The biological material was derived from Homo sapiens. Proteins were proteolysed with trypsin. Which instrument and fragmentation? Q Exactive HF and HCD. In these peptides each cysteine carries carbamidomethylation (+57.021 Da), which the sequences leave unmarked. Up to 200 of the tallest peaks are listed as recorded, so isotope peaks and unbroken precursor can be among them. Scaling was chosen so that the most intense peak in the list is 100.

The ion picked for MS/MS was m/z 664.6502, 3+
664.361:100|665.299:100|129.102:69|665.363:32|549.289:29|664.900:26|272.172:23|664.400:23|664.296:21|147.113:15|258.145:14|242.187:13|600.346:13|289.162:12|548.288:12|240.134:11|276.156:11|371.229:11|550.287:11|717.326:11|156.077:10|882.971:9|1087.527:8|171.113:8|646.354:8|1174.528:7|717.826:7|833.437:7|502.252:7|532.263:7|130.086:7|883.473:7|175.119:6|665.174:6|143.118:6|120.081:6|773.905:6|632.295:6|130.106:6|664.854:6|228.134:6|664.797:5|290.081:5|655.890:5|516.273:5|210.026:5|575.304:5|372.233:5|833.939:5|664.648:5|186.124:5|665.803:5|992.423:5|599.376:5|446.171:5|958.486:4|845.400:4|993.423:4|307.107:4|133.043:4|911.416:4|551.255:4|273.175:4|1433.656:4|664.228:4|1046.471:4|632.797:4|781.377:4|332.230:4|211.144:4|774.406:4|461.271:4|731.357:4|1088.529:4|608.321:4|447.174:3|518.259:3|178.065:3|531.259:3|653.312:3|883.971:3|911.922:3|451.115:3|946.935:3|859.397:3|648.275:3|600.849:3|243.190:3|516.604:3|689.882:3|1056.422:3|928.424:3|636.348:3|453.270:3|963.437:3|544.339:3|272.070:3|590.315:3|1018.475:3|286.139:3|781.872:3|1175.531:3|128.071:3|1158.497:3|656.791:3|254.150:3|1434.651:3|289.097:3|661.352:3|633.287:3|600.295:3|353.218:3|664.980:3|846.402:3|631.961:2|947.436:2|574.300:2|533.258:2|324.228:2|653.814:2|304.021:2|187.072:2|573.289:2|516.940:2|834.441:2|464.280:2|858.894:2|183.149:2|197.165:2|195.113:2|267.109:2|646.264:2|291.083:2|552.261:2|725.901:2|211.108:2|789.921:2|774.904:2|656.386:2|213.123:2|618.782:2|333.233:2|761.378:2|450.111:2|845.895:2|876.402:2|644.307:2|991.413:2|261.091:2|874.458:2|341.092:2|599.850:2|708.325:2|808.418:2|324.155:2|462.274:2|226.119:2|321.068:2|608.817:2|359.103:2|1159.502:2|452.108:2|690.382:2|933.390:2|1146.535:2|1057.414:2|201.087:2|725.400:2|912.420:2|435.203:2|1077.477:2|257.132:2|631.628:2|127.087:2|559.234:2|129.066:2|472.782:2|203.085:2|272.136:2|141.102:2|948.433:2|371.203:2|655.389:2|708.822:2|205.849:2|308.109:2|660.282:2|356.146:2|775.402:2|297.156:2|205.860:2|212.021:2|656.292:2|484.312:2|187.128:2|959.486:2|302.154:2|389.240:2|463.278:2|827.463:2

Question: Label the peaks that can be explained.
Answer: 147.113 is y1 +K, 276.156 is y2 +E, 646.354 is y5 +VRD, 761.378 is y6 +D, 876.402 is y7 +D, 963.437 is y8 +S, 1077.477 is y9 +N, 633.287 is y11++ +ST, 1433.656 is y13 +PA, 717.326 is y13++, 781.377 is y14++ +K, 911.416 is y16++ +ME, 946.935 is y17++ +A, 631.628 is y17+++, 171.113 is b2 +VA, 302.154 is b3 +M, 858.894 is b16++, 129.102 is y1-H2O, 130.086 is y1-NH3, 258.145 is y2-H2O, 660.282 is y12-NH3++, 708.325 is y13-H2O++, 143.118 is a2, 664.648 is p+++, 130.106 is y1-H2O M+1, 631.961 is y17+++ M+1, 708.822 is y13-H2O++ M+1, 717.826 is y13++ M+1, 781.872 is y14++ M+1, 859.397 is b16++ M+1, 911.922 is y16++ M+1, 912.420 is y16++ M+2, 947.436 is y17++ M+1, 1434.651 is y13 M+1

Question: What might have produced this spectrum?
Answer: VAMEKPASTNSDDVRDEK
Probability: 0.99